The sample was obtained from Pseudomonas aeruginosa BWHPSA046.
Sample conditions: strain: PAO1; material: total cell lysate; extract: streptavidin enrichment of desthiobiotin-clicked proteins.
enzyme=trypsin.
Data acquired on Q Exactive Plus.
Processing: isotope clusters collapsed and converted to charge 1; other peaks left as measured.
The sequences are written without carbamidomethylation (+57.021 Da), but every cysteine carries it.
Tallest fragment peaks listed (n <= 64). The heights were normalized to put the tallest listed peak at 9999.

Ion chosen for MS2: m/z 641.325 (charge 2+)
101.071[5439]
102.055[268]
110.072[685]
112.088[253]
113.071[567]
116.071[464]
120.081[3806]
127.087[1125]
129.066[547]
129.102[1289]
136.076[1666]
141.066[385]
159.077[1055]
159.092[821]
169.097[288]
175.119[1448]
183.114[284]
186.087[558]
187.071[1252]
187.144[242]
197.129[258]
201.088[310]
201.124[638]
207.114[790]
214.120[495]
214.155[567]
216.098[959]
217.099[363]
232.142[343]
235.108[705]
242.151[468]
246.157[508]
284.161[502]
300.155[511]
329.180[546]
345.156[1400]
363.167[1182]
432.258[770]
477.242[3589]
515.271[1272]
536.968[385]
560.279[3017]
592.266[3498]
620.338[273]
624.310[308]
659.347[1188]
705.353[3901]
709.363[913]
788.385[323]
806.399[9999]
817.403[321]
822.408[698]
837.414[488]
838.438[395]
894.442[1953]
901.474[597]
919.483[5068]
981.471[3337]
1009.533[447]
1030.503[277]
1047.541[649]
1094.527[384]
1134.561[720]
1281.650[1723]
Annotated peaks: {"175.119": "y1 +R", "477.242": "y5", "592.266": "y6 +D", "705.353": "y7 +L", "806.399": "y8 +T", "919.483": "y9 +L", "1047.541": "y10 +Q", "235.108": "b2 +FS", "363.167": "b3 +Q", "901.474": "y9-H2O", "515.271": "y10-H2O 2+", "217.099": "b2-H2O", "345.156": "b3-H2O", "788.385": "b7-NH3", "207.114": "a2", "1281.650": "prec", "141.066": "int(GT-H2O)", "159.077": "int(GT)", "214.155": "int(QL-CO)", "216.098": "int(SQ)", "242.151": "int(QL)", "329.180": "int(SQL)", "101.071": "imm(Q)", "112.088": "imm(R-NH3)", "120.081": "imm(F)"}
Interpretation: FSQLTLDGSGTR, probability 99%
PTMs: none | Monoisotopic mass: 1280.6361 Da | Explained intensity: 63% | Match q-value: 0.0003 | Protein: Outer-membrane lipoprotein carrier protein (lolA, Q9I0M4) | Protein positions: 44-55 | Neutral mass: 1280.635 Da